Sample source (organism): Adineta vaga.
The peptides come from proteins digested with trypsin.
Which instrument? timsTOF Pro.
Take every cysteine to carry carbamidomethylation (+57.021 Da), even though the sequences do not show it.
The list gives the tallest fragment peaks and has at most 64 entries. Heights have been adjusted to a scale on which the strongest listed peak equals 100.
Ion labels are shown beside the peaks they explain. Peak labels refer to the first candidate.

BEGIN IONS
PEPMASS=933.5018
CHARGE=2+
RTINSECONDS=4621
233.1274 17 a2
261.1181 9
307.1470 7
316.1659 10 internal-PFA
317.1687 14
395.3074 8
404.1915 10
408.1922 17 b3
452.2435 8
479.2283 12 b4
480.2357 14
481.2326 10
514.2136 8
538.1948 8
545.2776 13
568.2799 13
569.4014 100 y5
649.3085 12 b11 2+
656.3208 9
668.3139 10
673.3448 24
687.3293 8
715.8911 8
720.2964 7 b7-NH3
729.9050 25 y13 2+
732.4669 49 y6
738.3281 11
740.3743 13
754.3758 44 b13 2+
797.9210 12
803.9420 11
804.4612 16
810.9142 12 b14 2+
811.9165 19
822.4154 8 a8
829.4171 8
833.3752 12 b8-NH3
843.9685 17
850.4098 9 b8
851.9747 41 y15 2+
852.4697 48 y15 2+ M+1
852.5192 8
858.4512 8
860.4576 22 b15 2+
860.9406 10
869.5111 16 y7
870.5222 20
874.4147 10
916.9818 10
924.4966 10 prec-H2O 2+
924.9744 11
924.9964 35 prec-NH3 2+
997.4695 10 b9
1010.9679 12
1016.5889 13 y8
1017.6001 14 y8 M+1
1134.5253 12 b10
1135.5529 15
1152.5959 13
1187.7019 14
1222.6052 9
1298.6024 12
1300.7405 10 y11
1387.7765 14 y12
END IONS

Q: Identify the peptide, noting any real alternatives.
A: YPFASNGLFHYPLLVK, probability 99%

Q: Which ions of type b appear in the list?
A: b3, b4, b8, b9, b10, b11, b13, b14 and b15.

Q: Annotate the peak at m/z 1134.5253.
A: The signal at m/z 1134.5253 corresponds to b10, namely the first 10 residues (YPFASNGLFH), charge 1+.

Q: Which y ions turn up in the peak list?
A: y5, y6, y7, y8, y11, y12, y13 and y15.

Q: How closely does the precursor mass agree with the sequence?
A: +0.8 ppm, based on a calculated m/z of 933.5011.